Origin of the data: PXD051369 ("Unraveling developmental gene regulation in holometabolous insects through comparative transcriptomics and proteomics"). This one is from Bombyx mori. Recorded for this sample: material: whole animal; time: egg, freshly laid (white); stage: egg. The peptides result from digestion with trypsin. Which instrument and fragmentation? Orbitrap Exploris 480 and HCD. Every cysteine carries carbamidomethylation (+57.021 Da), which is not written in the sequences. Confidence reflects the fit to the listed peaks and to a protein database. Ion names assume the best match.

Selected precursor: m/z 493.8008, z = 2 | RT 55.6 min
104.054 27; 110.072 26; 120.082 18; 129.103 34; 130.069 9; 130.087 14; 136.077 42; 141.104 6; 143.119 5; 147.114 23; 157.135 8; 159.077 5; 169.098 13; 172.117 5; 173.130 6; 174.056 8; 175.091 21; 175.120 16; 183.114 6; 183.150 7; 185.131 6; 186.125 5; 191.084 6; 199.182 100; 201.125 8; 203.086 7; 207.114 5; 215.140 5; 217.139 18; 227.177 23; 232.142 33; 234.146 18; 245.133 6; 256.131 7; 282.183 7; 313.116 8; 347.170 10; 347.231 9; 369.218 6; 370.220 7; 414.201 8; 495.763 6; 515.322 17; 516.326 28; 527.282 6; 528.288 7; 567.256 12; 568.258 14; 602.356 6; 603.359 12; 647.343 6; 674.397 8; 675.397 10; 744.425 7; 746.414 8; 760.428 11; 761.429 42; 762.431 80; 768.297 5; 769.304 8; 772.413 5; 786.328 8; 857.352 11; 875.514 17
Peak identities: 147.114 (y1 +K) | 234.146 (y2 +S) | 347.231 (y3 +L) | 515.322 (y5 +PA) | 602.356 (y6 +S) | 760.428 (y8 +SA) | 227.177 (b2 +LL) | 129.103 (y1-H2O) | 130.087 (y1-NH3) | 199.182 (a2) | 256.131 (int(ASP)) | 282.183 (int(PAL)) | 369.218 (int(SPAL))
Candidate peptides: {"LLSASPALSK": "99%"}
PTMs: none
Bond coverage: 6 of 9
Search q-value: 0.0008
Protein match: Importin subunit alpha (101747136, A0A8R1WMV6)
Protein positions: 324-333
Precursor neutral mass: 985.587 Da